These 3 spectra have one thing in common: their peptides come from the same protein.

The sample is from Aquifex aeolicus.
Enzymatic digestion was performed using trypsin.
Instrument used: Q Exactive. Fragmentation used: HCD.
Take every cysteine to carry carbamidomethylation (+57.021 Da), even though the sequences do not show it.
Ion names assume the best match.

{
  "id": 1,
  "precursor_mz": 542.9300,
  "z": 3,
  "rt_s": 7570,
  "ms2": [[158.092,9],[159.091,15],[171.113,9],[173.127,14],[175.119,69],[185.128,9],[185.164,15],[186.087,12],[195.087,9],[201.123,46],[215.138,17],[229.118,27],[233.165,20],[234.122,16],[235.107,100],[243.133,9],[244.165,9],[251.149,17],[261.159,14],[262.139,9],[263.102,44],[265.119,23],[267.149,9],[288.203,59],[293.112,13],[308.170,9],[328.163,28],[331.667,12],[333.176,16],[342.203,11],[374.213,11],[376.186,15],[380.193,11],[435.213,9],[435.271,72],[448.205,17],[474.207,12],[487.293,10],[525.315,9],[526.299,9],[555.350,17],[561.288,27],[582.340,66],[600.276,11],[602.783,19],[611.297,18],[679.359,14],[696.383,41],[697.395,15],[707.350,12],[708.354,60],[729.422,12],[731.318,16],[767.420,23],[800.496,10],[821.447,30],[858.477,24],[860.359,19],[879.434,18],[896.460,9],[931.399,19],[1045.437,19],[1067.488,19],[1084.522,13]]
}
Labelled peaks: 175.119 y1 +R | 288.203 y2 +L | 435.271 y3 +F | 582.340 y4 +F | 696.383 y5 +N | 767.420 y6 +A | 896.460 y7 +E | 1084.522 y9 +GM | 611.297 y10++ +H | 293.112 b2 +YE | 600.276 b5 +IHG | 731.318 b6 +M | 860.359 b7 +E | 931.399 b8 +A | 1045.437 b9 +N | 158.092 y1-NH3 | 679.359 y5-NH3 | 879.434 y7-NH3 | 1067.488 y9-NH3 | 602.783 y10-NH3++ | 265.119 a2 | 186.087 internal AN | 195.087 internal HG | 215.138 internal EI-CO | 233.165 internal FL-CO | 243.133 internal EI | 251.149 internal IH | 261.159 internal FL | 308.170 internal IHG | 380.193 internal EIH
Possible identities:
#1 YEIHGMEANFFLR (almost certain)

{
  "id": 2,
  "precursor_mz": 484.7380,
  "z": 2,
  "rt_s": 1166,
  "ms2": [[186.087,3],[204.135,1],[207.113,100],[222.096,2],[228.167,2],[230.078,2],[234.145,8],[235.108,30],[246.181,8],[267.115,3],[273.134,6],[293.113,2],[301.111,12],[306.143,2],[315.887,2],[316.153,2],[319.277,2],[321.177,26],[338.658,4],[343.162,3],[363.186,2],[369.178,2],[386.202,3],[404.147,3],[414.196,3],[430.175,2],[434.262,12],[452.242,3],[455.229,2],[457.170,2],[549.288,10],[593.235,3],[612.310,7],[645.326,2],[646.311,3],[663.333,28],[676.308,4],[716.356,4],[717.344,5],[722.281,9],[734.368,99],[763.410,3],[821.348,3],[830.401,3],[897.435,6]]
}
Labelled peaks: 234.145 y2 +SK | 321.177 y3 +S | 434.262 y4 +I | 549.288 y5 +D | 663.333 y6 +N | 734.368 y7 +A | 897.435 y8 +Y | 235.108 b2 +AY | 306.143 b3 +A | 645.326 y6-H2O | 646.311 y6-NH3 | 716.356 y7-H2O | 717.344 y7-NH3 | 207.113 a2 | 186.087 internal AN | 230.078 internal ND | 343.162 internal NDI | 414.196 internal ANDI
Possible identities:
#1 AYANDISSK (almost certain)
Looks chimeric with: HYEYEVK/2 at m/z 484.23, with 246.181 y2 | 430.175 b3 | 593.235 b4 | 722.281 b5 | 821.348 b6

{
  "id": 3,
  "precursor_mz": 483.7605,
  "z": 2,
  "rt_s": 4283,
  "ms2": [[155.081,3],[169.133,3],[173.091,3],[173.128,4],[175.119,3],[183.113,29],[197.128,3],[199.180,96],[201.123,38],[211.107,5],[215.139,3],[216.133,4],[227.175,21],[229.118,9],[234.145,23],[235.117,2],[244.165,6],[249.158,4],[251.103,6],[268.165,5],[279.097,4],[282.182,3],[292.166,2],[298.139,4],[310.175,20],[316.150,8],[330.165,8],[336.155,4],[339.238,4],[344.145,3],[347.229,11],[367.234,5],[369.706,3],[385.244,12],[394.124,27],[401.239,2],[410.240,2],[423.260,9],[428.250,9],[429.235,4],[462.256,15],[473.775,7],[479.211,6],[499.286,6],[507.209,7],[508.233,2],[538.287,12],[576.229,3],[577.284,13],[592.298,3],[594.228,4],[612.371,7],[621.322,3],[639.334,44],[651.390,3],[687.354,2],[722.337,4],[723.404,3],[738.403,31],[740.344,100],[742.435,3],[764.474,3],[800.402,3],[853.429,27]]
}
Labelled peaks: 310.175 y2 +YK | 423.260 y3 +L | 538.287 y4 +D | 639.334 y5 +T | 738.403 y6 +V | 369.706 y6++ | 229.118 b2 +EV | 429.235 b4 +VT | 292.166 y2-H2O | 621.322 y5-H2O | 211.107 b2-H2O | 201.123 a2 | 401.239 a4 | 298.139 internal VTD-H2O | 316.150 internal VTD | 330.165 internal TDL
Possible identities:
#1 EVVTDLYK (almost certain)

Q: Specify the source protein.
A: tRNA (guanine(26)-N(2)/guanine(27)-N(2))-dimethyltransferase (trm1, O67010).

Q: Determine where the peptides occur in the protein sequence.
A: AYANDISSK (80-88), YEIHGMEANFFLR (107-119), EVVTDLYK (254-261).

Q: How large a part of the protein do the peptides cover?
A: The covered part amounts to 30 of 392 residues (8%).